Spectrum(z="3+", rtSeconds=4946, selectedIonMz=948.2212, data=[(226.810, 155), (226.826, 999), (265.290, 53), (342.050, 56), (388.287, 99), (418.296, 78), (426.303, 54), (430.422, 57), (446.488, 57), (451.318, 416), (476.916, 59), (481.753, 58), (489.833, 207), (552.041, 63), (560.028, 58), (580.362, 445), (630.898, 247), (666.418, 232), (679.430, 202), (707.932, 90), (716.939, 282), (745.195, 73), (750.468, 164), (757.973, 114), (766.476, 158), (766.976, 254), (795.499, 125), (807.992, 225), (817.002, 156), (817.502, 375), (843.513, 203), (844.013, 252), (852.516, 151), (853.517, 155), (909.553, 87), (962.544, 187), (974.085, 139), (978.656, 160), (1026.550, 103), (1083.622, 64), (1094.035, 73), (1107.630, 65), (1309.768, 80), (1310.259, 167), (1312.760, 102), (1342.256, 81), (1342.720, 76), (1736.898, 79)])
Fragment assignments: b1 = 418.296, y1 = 451.318, b3^2 = 489.833, y2 = 580.362, b6^2 = 630.898, b7^2 = 666.418, y3 = 679.430, b8-H2O^2 = 707.932, b8^2 = 716.939, y4 = 750.468, b9^2 = 766.476, b9^2+i = 766.976, b10-H2O^2 = 807.992, b10^2 = 817.002, b11-H2O^2 = 843.513, b11-NH3^2 = 844.013, b11^2 = 852.516, y6-CH4SO = 962.544, b3 = 978.656, y6 = 1026.550
Best match: (+304.21)-LK(+304.21)QPANATVTAIEM(+15.99)AVEK(+304.21)
ID confidence: near certain
PTMs: a TMTpro tag on the N-terminus, a TMTpro tag on K2, oxidation on M14 and a TMTpro tag on K18; Precursor mass error: -1.3 ppm; Matched intensity: 54%; Bond coverage: 13 of 17; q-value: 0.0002; Neutral mass: 2841.642 Da; Residues the ladder does not order: K2-Q3, P4-N6, E13-M14

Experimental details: enzyme=trypsin. Mass spectrometer used: Orbitrap Fusion Lumos.